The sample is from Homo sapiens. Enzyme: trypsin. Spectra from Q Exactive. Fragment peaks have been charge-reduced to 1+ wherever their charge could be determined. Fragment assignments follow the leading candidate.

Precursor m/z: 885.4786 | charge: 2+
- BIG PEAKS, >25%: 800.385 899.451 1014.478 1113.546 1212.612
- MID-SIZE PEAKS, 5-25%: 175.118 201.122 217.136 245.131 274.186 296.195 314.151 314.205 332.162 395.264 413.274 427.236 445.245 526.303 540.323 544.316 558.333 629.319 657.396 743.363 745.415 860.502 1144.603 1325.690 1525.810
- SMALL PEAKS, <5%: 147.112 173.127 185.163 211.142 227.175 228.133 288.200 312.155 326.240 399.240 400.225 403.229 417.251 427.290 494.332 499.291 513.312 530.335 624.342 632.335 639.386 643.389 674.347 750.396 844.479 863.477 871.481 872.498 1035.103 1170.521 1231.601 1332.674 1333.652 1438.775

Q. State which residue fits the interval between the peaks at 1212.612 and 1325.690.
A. gap=113.078; residue=leucine or isoleucine (L/I); residue mass=113.084

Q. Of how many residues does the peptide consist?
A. Residues: 16.

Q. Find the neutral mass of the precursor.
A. A neutral mass of 1768.943 Da follows from (m/z − 1.00728) × 2.

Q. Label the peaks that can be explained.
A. 175.118 (y1 +R), 274.186 (y2 +V), 403.229 (y3 +E), 629.319 (y5 +PE), 743.363 (y6 +N), 800.385 (y7 +G), 899.451 (y8 +V), 1014.478 (y9 +D), 1113.546 (y10 +V), 1212.612 (y11 +V), 1325.690 (y12 +L), 1438.775 (y13 +L), 1525.810 (y14 +S), 245.131 (b2 +ML), 332.162 (b3 +S), 445.245 (b4 +L), 558.333 (b5 +L), 657.396 (b6 +V), 314.151 (b3-H2O), 427.236 (b4-H2O), 540.323 (b5-H2O), 639.386 (b6-H2O), 217.136 (a2), 417.251 (a4), 530.335 (a5), 173.127 (internal-LS-CO), 201.122 (internal-LS), 227.175 (internal-LL), 296.195 (internal-LSL-H2O), 314.205 (internal-LSL), 326.240 (internal-LLV), 413.274 (internal-SLLV), 427.290 (internal-LSLL)

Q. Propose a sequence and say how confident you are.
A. MLSLLVVDVGNPEEVR (confident)

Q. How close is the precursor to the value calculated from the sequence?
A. A theoretical m/z of 885.4769 puts the error at +1.9 ppm.

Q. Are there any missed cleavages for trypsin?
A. None present.

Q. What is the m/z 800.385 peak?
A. m/z 800.385, ion y7, the last 7 residues (GNPEEVR), charge 1+.

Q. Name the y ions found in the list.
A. y1, y2, y3, y5, y6, y7, y8, y9, y10, y11, y12, y13 and y14.